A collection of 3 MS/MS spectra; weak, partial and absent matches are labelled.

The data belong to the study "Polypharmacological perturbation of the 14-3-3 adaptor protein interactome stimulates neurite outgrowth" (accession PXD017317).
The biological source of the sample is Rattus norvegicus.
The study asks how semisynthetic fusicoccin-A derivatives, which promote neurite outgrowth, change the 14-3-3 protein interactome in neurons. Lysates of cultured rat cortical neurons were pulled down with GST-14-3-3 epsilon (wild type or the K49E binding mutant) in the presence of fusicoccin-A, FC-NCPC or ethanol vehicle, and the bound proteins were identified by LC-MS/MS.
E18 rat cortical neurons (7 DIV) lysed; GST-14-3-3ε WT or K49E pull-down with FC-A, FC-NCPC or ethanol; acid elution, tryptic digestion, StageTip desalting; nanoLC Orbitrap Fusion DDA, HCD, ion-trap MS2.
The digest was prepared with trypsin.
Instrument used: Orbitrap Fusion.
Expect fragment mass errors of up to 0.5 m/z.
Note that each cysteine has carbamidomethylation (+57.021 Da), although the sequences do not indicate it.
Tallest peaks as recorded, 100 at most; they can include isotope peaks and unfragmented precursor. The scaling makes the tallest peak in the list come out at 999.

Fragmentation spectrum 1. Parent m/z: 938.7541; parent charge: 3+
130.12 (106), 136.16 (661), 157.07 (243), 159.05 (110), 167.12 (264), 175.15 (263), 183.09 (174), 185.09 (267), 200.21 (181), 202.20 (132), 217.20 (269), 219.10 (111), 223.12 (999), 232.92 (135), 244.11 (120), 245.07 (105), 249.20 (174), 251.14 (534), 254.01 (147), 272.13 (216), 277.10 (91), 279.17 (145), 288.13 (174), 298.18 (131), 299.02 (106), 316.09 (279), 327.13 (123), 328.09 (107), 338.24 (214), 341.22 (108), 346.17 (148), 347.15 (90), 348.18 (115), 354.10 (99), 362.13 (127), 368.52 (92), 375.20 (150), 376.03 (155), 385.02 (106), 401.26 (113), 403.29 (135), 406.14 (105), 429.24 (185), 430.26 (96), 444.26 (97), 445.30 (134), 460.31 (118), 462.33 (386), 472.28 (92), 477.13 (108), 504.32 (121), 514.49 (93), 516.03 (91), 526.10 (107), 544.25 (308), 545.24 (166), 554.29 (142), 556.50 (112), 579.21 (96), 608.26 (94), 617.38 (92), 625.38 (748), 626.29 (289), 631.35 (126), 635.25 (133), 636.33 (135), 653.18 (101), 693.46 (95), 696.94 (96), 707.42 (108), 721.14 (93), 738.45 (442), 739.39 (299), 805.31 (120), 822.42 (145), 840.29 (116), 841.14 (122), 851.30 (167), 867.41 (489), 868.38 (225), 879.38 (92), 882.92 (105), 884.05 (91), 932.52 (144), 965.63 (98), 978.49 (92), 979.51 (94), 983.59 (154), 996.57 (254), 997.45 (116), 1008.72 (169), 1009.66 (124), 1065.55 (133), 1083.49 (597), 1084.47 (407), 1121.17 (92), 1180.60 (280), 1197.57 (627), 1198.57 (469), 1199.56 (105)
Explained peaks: 175.15 [y1 +R], 375.20 [y3 +SL], 462.33 [y4 +S], 625.38 [y5 +Y], 738.45 [y6 +I], 867.41 [y7 +E], 996.57 [y8 +E], 1083.49 [y9 +S], 1197.57 [y10 +N], 251.14 [b2 +SY], 338.24 [b3 +S], 444.26 [y4-H2O], 445.30 [y4-NH3], 978.49 [y8-H2O], 979.51 [y8-NH3], 1065.55 [y9-H2O], 1180.60 [y10-NH3], 635.25 [b6-H2O], 223.12 [a2], 136.16 [imm(Y)], 626.29 [y5 iso1], 868.38 [y7 iso1], 997.45 [y8 iso1], 1084.47 [y9 iso1], 1198.57 [y10 iso1]
Interpretation: SYSPSMLDYDTENLNSEEIYSSLR isolated at M+1
Confidence: fairly high, 95%
Next best: none found
Modifications: none
Monoisotopic mass: 2812.2385 Da
Share of listed intensity explained: 46%
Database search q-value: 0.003
Precursor neutral mass: 2813.240 Da (M+1 peak)

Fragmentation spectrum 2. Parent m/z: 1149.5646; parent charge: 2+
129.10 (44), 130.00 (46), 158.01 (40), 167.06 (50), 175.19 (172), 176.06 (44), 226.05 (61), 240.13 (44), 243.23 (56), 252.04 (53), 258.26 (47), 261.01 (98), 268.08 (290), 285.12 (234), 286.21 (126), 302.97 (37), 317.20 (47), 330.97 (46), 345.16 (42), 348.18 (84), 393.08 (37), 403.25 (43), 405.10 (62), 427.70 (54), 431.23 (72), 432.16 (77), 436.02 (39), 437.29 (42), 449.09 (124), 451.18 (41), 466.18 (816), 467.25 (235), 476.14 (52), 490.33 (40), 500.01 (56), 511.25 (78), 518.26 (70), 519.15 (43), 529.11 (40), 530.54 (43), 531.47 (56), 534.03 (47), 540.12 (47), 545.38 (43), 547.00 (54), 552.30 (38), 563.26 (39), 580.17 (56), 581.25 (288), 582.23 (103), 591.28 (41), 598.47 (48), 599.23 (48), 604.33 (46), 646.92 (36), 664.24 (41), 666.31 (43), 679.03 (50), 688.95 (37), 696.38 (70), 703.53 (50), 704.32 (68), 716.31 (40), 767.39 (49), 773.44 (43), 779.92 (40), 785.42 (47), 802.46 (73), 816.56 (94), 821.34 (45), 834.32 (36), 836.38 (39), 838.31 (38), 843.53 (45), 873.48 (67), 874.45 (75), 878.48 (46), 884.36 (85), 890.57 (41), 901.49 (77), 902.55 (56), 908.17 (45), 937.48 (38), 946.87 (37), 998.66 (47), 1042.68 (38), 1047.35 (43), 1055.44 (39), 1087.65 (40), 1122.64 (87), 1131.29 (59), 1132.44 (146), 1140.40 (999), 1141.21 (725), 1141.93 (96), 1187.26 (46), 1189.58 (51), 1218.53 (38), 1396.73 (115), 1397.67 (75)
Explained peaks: 175.19 [y1 +R], 466.18 [y4 +YGA], 581.25 [y5 +D], 696.38 [y6 +D], 1396.73 [y13], 285.12 [b2 +QR], 545.38 [b4 +PY], 802.46 [b7 +SVA], 901.49 [b8 +V], 563.26 [y5-H2O], 268.08 [b2-NH3], 785.42 [b7-NH3], 884.36 [b8-NH3], 604.33 [a5], 873.48 [a8], 1140.40 [prec-H2O++], 467.25 [y4 iso1], 582.23 [y5 iso1], 902.55 [b8 iso1], 1397.67 [y13 iso1]
Interpretation: QRPYSVAVPAFSQGLDDYGAR isolated at M+1
Confidence: medium, 75%
Next best: QRPYSVAVPAFSQ[Deamidated]GLDDYGAR [very low, 10%]
Precursor neutral mass: 2297.115 Da (M+1 peak)

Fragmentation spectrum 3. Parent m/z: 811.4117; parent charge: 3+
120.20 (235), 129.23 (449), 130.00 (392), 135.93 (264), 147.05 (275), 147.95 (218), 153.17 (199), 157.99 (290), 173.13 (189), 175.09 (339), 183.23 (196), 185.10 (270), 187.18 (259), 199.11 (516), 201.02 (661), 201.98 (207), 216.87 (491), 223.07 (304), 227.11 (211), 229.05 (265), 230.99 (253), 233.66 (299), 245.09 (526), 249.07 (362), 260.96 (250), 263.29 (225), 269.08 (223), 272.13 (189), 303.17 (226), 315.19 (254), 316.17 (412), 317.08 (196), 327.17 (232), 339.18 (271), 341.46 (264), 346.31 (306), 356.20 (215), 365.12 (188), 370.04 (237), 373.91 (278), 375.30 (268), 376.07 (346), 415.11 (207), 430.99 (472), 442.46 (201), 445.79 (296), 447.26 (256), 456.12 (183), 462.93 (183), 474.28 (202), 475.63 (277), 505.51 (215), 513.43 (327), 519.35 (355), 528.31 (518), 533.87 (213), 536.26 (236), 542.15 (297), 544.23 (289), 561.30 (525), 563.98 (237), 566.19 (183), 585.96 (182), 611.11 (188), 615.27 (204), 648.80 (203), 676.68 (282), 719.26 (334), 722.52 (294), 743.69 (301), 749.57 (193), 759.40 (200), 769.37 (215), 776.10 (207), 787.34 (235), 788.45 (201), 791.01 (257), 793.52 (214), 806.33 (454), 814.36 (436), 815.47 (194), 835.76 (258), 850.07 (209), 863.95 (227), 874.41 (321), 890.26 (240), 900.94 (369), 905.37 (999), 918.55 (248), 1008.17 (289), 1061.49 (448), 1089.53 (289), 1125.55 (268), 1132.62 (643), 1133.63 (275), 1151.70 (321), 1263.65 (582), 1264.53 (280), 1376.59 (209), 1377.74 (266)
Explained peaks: 175.09 [y1 +R], 561.30 [y5], 719.26 [y7 +SA], 806.33 [y8 +S], 905.37 [y9 +V], 1377.74 [y13], 850.07 [y16++ +AIH], 229.05 [b2 +MP], 376.07 [b3 +F], 447.26 [b4 +A], 528.31 [b9++], 157.99 [y1-NH3], 544.23 [y5-NH3], 201.02 [a2], 615.27 [y6-NH3 or b5-H2O], 814.36 [y15++ or b14++], 900.94 [b16++ or y17++]
Interpretation: MPFAWTAIHLMN[Deamidated]IVSSAGSLER
Confidence: low, 55%
Next best: MPFAWTAIHLMNIVSSAGSLER isolated at M+1 [very low, 30%]
The 1 Da shift has two readings: isotope or deamidation.
Precursor neutral mass: 2431.213 Da